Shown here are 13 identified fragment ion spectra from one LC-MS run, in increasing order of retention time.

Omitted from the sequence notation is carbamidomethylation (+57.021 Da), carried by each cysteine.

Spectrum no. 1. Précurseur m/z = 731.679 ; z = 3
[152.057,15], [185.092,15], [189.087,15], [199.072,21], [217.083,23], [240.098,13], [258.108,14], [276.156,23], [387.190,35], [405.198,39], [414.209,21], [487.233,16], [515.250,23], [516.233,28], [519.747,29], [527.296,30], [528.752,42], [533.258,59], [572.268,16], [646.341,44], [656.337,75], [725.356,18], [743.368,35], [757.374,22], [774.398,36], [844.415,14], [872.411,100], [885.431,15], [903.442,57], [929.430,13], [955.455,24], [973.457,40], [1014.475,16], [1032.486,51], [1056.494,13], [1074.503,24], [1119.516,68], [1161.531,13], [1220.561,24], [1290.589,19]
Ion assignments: 276.156 -> y2, 405.198 -> y3, 533.258 -> y4, 646.341 -> y5, 774.398 -> y6, 903.442 -> y7, 1032.486 -> y8, 1119.516 -> y9, 1220.561 -> y10, 414.209 -> b3, 527.296 -> b4, 656.337 -> b5, 743.368 -> b6, 872.411 -> b7, 973.457 -> b8, 487.233 -> b8(2+), 1074.503 -> b9, 1161.531 -> b10, 1290.589 -> b11, 387.190 -> y3-H2O, 515.250 -> y4-H2O, 516.233 -> y4-NH3, 757.374 -> y6-NH3, 885.431 -> y7-H2O, 1014.475 -> y8-H2O, 725.356 -> b6-H2O, 955.455 -> b8-H2O, 1056.494 -> b9-H2O, 528.752 -> b9-H2O(2+), 572.268 -> b10-H2O(2+), 844.415 -> a7, 189.087 -> int. TS, 199.072 -> int. ES-H2O, 217.083 -> int. ES, 240.098 -> int. QE-H2O, 258.108 -> int. QE
Peptide: RQEIESETTSEEQIQEEK, secure
Elemental formula: C88H145N25O40 | Monoisotopic mass: 2192.0081 Da

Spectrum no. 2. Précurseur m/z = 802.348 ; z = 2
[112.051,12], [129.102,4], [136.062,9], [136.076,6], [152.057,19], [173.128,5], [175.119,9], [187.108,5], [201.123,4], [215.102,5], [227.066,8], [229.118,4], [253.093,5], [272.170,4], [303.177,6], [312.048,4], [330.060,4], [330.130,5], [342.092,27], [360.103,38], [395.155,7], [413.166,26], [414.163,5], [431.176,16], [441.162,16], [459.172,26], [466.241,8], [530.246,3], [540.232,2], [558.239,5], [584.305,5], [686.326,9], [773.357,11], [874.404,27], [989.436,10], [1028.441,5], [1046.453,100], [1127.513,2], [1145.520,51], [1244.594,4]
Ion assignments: 175.119 -> y1, 303.177 -> y2, 466.241 -> y3, 686.326 -> y5, 773.357 -> y6, 874.404 -> y7, 989.436 -> y8, 1046.453 -> y9, 1145.520 -> y10, 1244.594 -> y11, 360.103 -> b3, 459.172 -> b4, 558.239 -> b5, 1028.441 -> y9-H2O, 1127.513 -> y10-H2O, 227.066 -> b2-H2O, 342.092 -> b3-H2O, 441.162 -> b4-H2O, 540.232 -> b5-H2O, 431.176 -> a4, 530.246 -> a5, 187.108 -> int. DV-CO, 215.102 -> int. DV, 330.130 -> int. DDV, 136.076 -> Y immonium
Peptide: EDDVVGDTSGYYQR, secure
Elemental formula: C67H98N18O28 | Monoisotopic mass: 1602.6798 Da

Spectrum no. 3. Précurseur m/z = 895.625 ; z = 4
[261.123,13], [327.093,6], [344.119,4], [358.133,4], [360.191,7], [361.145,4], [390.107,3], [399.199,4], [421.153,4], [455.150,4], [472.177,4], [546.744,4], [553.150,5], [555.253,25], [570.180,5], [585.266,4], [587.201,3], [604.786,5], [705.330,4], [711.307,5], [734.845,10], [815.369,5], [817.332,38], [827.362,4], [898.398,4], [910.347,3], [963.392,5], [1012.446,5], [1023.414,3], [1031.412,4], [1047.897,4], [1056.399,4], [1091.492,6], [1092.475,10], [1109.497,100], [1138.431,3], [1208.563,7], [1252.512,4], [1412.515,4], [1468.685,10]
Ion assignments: 399.199 -> y3, 585.266 -> y5, 827.362 -> y7, 898.398 -> y8, 1012.446 -> y9, 1109.497 -> y10, 555.253 -> y10(2+), 1208.563 -> y11, 604.786 -> y11(2+), 1468.685 -> y13, 734.845 -> y13(2+), 344.119 -> b3, 472.177 -> b4, 587.201 -> b5, 1056.399 -> b18(2+), 1091.492 -> y10-H2O, 1092.475 -> y10-NH3, 546.744 -> y10-NH3(2+), 327.093 -> b3-NH3, 455.150 -> b4-NH3, 570.180 -> b5-NH3, 910.347 -> b16-H2O(2+), 1047.897 -> b18-NH3(2+), 261.123 -> int. PY, 358.133 -> int. NQD, 360.191 -> int. PYV, 390.107 -> int. DNC, 421.153 -> int. CPY
Peptide: DNNQDIDEDGHQNNLDNCPYVPNANQADHDK, probable
Elemental formula: C143H211N47O60S | Monoisotopic mass: 3578.4625 Da

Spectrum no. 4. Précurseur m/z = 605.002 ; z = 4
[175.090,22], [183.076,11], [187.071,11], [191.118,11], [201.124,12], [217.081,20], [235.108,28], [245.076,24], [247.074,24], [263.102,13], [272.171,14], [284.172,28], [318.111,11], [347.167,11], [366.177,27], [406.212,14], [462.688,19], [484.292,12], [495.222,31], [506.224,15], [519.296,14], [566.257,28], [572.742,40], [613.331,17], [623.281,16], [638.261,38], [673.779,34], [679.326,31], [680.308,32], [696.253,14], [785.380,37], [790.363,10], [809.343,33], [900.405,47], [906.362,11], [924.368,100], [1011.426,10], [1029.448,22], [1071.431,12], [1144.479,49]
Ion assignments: 284.172 -> y2, 484.292 -> y4, 613.331 -> y5, 785.380 -> y7, 900.405 -> y8, 1029.448 -> y9, 1144.479 -> y10, 572.742 -> y10(2+), 638.261 -> y11(2+), 673.779 -> y12(2+), 366.177 -> b3, 495.222 -> b4, 566.257 -> b5, 623.281 -> b6, 809.343 -> b8, 924.368 -> b9, 462.688 -> b9(2+), 1071.431 -> b10, 506.224 -> y9-H2O(2+), 906.362 -> b9-H2O, 201.124 -> a2, 187.071 -> int. GE, 217.081 -> int. ES, 235.108 -> int. DF-CO, 245.076 -> int. ED, 247.074 -> int. MD, 263.102 -> int. DF, 318.111 -> int. AMD
Peptide: DLHEAGGEDFAMDEDGDESIHK, secure
Elemental formula: C99H145N27O42S | Monoisotopic mass: 2415.9761 Da

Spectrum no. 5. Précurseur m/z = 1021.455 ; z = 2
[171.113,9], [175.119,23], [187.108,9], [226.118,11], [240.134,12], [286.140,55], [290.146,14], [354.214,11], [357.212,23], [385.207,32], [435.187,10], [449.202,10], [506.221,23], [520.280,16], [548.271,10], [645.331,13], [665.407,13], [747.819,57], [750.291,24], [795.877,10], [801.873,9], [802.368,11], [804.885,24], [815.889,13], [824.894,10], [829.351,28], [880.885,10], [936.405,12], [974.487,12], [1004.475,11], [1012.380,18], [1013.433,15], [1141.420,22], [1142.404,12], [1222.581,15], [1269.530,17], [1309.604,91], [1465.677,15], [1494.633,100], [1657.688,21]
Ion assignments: 175.119 -> y1, 290.146 -> y2, 506.221 -> y4, 750.291 -> y6, 1012.380 -> y8, 1141.420 -> y9, 1269.530 -> y10, 1494.633 -> y12, 747.819 -> y12(2+), 1657.688 -> y13, 829.351 -> y13(2+), 936.405 -> y15(2+), 171.113 -> b2, 286.140 -> b3, 385.207 -> b4, 548.271 -> b5, 357.212 -> a4, 226.118 -> int. PQ, 354.214 -> int. PQK
Peptide: GIDVYPQKEFDEDSEDR, secure
Elemental formula: C87H128N22O35 | Monoisotopic mass: 2040.8912 Da

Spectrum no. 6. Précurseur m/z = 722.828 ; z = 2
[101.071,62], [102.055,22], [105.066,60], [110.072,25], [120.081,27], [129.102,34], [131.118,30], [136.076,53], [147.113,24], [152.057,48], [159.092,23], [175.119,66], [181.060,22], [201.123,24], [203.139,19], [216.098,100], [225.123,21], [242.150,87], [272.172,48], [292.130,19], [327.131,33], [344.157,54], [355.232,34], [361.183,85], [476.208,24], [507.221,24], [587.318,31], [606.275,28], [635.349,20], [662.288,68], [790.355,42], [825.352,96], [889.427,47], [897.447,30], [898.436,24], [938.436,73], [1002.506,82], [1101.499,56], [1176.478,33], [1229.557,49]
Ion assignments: 175.119 -> y1, 361.183 -> y3, 476.208 -> y4, 662.288 -> y5, 825.352 -> y6, 938.436 -> y7, 1101.499 -> y8, 1229.557 -> y9, 216.098 -> b2, 344.157 -> b3, 507.221 -> b4, 606.275 -> y9-H2O(2+), 327.131 -> b3-NH3, 292.130 -> int. QY, 101.071 -> Q immonium, 102.055 -> E immonium, 136.076 -> Y immonium, 159.092 -> W immonium
Peptide: SQQYLYWDGER, secure
Elemental formula: C65H89N17O21 | Monoisotopic mass: 1443.6419 Da

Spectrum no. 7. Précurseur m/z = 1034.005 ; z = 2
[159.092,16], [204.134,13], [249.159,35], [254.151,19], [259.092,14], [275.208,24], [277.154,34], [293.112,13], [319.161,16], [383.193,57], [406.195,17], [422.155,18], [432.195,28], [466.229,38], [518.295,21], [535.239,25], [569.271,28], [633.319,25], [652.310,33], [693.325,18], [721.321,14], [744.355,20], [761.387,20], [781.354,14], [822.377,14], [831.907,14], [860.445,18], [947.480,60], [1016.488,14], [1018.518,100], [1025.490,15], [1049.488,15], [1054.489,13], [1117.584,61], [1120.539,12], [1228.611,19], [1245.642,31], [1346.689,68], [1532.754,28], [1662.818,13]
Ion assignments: 275.208 -> y2, 518.295 -> y4, 633.319 -> y5, 761.387 -> y6, 860.445 -> y7, 947.480 -> y8, 1018.518 -> y9, 1117.584 -> y10, 1245.642 -> y11, 1346.689 -> y12, 1532.754 -> y13, 277.154 -> b2, 406.195 -> b3, 535.239 -> b4, 721.321 -> b5, 822.377 -> b6, 1049.488 -> b8, 1120.539 -> b9, 744.355 -> y6-NH3, 1228.611 -> y11-NH3, 249.159 -> a2, 693.325 -> a5, 1025.490 -> precursor-NH3(2+), 259.092 -> int. EE, 293.112 -> int. YE, 422.155 -> int. YEE, 159.092 -> W immonium
Peptide: LYEEWTQVASVQDQDKK, secure
Elemental formula: C91H139N23O32 | Monoisotopic mass: 2065.9956 Da

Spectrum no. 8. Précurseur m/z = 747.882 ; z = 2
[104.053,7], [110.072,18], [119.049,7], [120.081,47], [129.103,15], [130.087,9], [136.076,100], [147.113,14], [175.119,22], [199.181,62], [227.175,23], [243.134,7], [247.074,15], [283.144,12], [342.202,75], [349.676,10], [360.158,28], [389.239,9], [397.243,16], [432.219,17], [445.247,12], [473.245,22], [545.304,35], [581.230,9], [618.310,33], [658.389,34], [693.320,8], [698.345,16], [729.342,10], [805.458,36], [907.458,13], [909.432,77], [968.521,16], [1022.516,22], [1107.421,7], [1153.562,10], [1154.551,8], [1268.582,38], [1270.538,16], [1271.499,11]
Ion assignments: 147.113 -> y1, 389.239 -> y3, 618.310 -> y6, 909.432 -> y8, 1022.516 -> y9, 1153.562 -> y10, 1268.582 -> y11, 227.175 -> b2, 342.202 -> b3, 473.245 -> b4, 129.103 -> y1-H2O, 130.087 -> y1-NH3, 729.342 -> y7-NH3, 199.181 -> a2, 445.247 -> a4, 243.134 -> int. LE, 247.074 -> int. DM, 360.158 -> int. LDM, 104.053 -> M immonium, 136.076 -> Y immonium
Peptide: ILDMIYQGGDLEK, secure
Elemental formula: C66H107N15O22S | Monoisotopic mass: 1493.7436 Da
Further peaks fit a co-eluting peptide: AQDEHPQEDGYYFLLQER, charge 3, m/z 746.68; its peaks: 175.119 -> y1, 432.219 -> y3, 545.304 -> y4, 581.230 -> b5, 658.389 -> y5, 805.458 -> y6, 968.521 -> y7

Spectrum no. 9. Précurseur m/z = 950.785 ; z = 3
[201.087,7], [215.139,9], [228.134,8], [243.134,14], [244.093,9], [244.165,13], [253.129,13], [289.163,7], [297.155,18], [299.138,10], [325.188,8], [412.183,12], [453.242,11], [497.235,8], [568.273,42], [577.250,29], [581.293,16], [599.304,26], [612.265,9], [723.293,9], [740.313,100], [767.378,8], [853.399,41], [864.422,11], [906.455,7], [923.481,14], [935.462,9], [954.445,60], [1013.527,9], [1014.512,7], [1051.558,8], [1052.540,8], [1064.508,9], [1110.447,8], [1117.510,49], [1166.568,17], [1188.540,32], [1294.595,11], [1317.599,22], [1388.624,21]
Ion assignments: 289.163 -> y2, 577.250 -> y4, 740.313 -> y5, 853.399 -> y6, 954.445 -> y7, 1117.510 -> y8, 1188.540 -> y9, 1317.599 -> y10, 1388.624 -> y11, 243.134 -> b2, 599.304 -> b5, 923.481 -> b8, 1166.568 -> b10, 723.293 -> y5-NH3, 581.293 -> b5-H2O, 906.455 -> b8-NH3, 215.139 -> a2, 201.087 -> int. AE, 228.134 -> int. LN, 244.093 -> int. NE, 297.155 -> int. PAQ, 325.188 -> int. PNI, 412.183 -> int. QDPA, 453.242 -> int. PNIQ, 497.235 -> int. PAQAE, 568.273 -> int. PNIQD
Peptide: ELLNEPNIQDPAQAEAYTIYCQNR, secure
Elemental formula: C122H188N34O43S | Monoisotopic mass: 2849.3290 Da

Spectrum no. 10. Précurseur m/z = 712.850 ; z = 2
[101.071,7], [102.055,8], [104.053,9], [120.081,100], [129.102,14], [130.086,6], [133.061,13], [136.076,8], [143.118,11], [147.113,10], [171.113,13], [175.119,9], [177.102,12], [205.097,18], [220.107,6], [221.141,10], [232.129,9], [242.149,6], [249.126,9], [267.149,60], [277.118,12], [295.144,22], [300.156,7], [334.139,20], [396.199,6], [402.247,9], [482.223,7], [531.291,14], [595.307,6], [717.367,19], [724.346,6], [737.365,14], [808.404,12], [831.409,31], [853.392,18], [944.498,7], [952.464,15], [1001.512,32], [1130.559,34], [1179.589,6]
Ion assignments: 175.119 -> y1, 402.247 -> y3, 531.291 -> y4, 717.367 -> y5, 831.409 -> y6, 944.498 -> y7, 1001.512 -> y8, 1130.559 -> y9, 295.144 -> b2, 267.149 -> a2, 396.199 -> a3, 143.118 -> int. GL-CO, 171.113 -> int. GL, 249.126 -> int. FE-CO, 277.118 -> int. FE, 300.156 -> int. EGL, 334.139 -> int. FEG, 102.055 -> E immonium, 120.081 -> F immonium
Peptide: FFEGLNWENIR, secure
Elemental formula: C67H93N17O18 | Monoisotopic mass: 1423.6884 Da

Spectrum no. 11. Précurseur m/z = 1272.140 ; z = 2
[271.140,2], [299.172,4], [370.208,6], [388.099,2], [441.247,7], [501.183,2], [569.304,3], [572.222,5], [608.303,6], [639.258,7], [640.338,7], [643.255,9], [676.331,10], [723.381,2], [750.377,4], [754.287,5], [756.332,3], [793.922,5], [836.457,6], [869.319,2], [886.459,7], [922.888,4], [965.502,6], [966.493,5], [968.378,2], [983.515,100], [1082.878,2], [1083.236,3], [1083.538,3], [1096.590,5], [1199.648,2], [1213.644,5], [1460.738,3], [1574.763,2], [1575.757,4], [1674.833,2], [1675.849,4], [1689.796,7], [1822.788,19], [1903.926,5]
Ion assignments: 676.331 -> y7, 886.459 -> y9, 983.515 -> y10, 1096.590 -> y11, 1574.763 -> y15, 1689.796 -> y16, 1903.926 -> y18, 299.172 -> b3, 370.208 -> b4, 441.247 -> b5, 569.304 -> b6, 640.338 -> b7, 965.502 -> y10-H2O, 966.493 -> y10-NH3, 723.381 -> b8-H2O, 836.457 -> b9-H2O, 271.140 -> int. QAA, 608.303 -> int. PPLGQD, 1575.757 -> y15 isotope
Peptide: AVQAAQATLDDFDTLPPLGQDAASK, probable
Elemental formula: C110H175N29O40 | Monoisotopic mass: 2542.2551 Da

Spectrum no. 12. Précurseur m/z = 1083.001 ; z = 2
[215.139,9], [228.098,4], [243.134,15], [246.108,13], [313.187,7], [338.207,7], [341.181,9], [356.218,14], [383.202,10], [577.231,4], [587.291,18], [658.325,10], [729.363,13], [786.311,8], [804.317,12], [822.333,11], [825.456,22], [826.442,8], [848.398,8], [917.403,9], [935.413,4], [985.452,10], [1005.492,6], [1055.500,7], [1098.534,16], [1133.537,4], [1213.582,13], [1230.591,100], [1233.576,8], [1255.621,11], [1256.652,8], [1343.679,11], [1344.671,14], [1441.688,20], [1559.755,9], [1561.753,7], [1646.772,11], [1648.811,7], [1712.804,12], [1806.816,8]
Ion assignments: 383.202 -> y3, 587.291 -> y5, 658.325 -> y6, 729.363 -> y7, 1005.492 -> y9, 1133.537 -> y11, 1230.591 -> y12, 1343.679 -> y13, 1559.755 -> y15, 1646.772 -> y16, 1806.816 -> y17, 246.108 -> b3, 822.333 -> b8, 935.413 -> b9, 1213.582 -> y12-NH3, 228.098 -> b3-H2O, 341.181 -> b4-H2O, 804.317 -> b8-H2O, 917.403 -> b9-H2O, 215.139 -> int. TI, 243.134 -> int. EL, 1344.671 -> y13 isotope
Peptide: SGTICSSELPGAFEAAGFHLN, secure
Elemental formula: C94H141N25O32S | Monoisotopic mass: 2163.9895 Da

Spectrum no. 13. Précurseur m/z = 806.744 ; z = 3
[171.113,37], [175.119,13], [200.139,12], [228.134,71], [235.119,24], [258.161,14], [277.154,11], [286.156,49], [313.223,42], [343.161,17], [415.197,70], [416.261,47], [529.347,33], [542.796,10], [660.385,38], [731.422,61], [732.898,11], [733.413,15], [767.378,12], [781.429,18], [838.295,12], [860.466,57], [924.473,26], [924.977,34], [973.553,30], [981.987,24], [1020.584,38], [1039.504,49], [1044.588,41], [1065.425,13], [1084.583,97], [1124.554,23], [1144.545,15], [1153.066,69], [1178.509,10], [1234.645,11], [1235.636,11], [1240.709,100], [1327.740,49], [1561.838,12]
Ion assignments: 175.119 -> y1, 416.261 -> y4, 529.347 -> y5, 660.385 -> y6, 731.422 -> y7, 860.466 -> y8, 973.553 -> y9, 1044.588 -> y10, 1240.709 -> y12, 1327.740 -> y13, 732.898 -> y14(2+), 1561.838 -> y15, 781.429 -> y15(2+), 924.473 -> y18(2+), 981.987 -> y19(2+), 1039.504 -> y20(2+), 1124.554 -> y22(2+), 1153.066 -> y23(2+), 171.113 -> b2, 228.134 -> b3, 1178.509 -> b12, 1144.545 -> y23-NH3(2+), 200.139 -> a3, 235.119 -> int. PH, 343.161 -> int. GGLD, 924.977 -> y18(2+) isotope
Peptide: IGGLDDGDNPHSPVALEAMLGLAR, secure
Elemental formula: C103H168N30O35S | Monoisotopic mass: 2417.2009 Da

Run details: This one is from Homo sapiens. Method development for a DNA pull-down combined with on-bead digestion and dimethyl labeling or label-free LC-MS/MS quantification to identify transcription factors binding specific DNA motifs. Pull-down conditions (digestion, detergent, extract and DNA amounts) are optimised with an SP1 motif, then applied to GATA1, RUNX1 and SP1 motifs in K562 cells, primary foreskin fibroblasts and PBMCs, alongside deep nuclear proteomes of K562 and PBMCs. Experimental condition: material: peripheral blood mononuclear cell nuclear extract; treatment: none (nuclear proteome); extract: nuclear extract, FASP digest; method: label-free, SAX fractionation; fraction: SAX pH 3. Note that fragmentation was by HCD.